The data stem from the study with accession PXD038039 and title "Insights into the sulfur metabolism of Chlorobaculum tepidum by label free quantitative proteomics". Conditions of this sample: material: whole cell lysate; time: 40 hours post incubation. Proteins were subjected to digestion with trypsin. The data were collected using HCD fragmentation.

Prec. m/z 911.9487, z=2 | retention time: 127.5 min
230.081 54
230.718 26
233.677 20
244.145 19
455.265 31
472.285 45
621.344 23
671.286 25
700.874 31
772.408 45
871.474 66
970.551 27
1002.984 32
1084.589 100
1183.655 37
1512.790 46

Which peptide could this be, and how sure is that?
{"YM[Oxidation]NNTVNVVNWPLSR": 0.99}

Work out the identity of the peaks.
y_9 1084.59
y_7 871.47
y_13 1512.79
y_4 472.29
y_6 772.41
y_10 1183.66
y_4-NH3 455.27
y_8 970.55

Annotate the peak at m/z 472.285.
Ion y_4 is the peak at m/z 472.285: the last 4 residues (PLSR), charge 1+.

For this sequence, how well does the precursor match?
The m/z should be 911.9489 in theory, so the error is -0.2 ppm.